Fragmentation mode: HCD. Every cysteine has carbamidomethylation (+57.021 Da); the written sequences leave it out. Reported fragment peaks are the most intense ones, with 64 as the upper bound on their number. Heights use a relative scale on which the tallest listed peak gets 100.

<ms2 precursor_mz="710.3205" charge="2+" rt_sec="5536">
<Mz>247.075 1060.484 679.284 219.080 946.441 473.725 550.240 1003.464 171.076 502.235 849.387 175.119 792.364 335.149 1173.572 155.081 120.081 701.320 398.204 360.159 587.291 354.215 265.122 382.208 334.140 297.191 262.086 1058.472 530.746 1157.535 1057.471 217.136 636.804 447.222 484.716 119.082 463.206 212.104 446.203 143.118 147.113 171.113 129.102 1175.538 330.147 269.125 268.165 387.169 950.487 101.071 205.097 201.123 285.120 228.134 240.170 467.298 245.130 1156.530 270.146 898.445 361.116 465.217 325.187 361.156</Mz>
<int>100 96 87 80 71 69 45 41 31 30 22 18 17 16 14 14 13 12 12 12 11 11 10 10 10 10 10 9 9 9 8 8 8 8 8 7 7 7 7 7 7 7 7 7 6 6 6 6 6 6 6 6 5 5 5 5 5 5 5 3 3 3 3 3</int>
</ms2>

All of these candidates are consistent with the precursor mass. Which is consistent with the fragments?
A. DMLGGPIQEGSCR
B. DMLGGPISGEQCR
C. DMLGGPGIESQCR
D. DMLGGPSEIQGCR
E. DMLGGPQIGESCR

DMLGGPGIESQCR, candidate C.

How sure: 0.99
Identified fragments: immonium Q = 101.07, internal LG-CO = 143.12, internal GP = 155.08, internal LG = 171.11, y1 = 175.12, internal GGP = 212.10, internal ML-CO = 217.14, a2 = 219.08, internal LGG = 228.13, internal ML = 245.13, b2 = 247.08, internal PGI = 268.17, internal GGPG = 269.13, internal LGGP = 325.19, y2 = 335.15, b3 = 360.16, y3 = 463.21, y8++ = 473.73, y9++ = 502.24, y10++ = 530.75, y4 = 550.24, y11++ = 587.29, y5 = 679.28, precursor-H2O++ = 701.32, y6 = 792.36, y7 = 849.39, y8 = 946.44, y9 = 1003.46, y10 = 1060.48, y11 = 1173.57